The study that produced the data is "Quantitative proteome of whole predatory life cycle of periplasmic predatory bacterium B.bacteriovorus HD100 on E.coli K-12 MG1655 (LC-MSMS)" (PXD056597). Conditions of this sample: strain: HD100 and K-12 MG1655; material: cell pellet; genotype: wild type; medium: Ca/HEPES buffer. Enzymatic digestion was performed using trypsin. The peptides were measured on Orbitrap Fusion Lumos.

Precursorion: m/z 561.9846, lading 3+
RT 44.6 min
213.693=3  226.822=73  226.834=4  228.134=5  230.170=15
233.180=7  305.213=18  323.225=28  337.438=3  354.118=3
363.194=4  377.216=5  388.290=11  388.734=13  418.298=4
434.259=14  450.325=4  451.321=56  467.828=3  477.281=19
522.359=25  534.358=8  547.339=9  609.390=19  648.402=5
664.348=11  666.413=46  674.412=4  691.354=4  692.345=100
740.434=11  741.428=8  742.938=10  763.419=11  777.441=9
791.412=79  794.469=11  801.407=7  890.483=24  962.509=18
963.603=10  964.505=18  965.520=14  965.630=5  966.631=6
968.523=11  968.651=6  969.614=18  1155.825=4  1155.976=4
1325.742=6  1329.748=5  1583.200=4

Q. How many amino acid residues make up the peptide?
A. The peptide is 10 residues long.

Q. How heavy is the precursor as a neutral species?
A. M = (m/z − 1.00728) × 3 = 1682.932 Da.

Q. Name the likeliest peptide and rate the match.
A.
1. (+304.21)-EEEVVQGSAK(+304.21) | 99%

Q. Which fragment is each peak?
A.
228.134  internal VQ
305.213  whole tag
388.734  y5-18^2
434.259  b1
451.321  y1
522.359  y2
609.390  y3
648.402  y4-18
664.348  a3
666.413  y4
692.345  b3
763.419  a4
777.441  y5-17
791.412  b4
794.469  y5
890.483  b5